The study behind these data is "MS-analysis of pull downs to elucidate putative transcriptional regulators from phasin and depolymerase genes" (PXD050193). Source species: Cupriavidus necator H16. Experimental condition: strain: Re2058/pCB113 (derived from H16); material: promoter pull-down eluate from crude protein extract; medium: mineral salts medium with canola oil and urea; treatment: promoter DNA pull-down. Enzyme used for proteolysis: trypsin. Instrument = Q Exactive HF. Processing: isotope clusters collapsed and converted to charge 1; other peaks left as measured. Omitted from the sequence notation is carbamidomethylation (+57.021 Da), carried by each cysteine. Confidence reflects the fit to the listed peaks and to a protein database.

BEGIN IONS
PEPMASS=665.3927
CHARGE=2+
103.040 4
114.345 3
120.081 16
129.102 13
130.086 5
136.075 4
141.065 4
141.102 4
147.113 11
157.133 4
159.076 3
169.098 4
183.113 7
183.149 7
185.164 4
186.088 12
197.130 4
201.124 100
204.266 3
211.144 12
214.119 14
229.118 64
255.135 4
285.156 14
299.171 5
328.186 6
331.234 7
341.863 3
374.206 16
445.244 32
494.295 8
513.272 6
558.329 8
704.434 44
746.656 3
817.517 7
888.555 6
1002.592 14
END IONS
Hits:
* DLVNAIPLYAIK: very high
Mods: none; Monoisotopic mass: 1328.7704 Da; Bonds covered: 8 of 11; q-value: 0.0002; Species: Cupriavidus necator; Order not fixed by the main ion series: D1-L2, P7-L8, A10-I11
Fragment matches:
129.102,y1-H2O+
130.086,y1-NH3+
136.075,immonium Y
147.113,y1+
183.149,internal-IP-CO
186.088,internal-NA
201.124,a2+
211.144,internal-IP
214.119,internal-VN
229.118,b2+
285.156,internal-VNA
299.171,internal-NAI
328.186,b3+
331.234,y3+
374.206,internal-PLY
445.244,internal-PLYA
494.295,y4+
558.329,internal-PLYAI
704.434,y6+
817.517,y7+
888.555,y8+
1002.592,y9+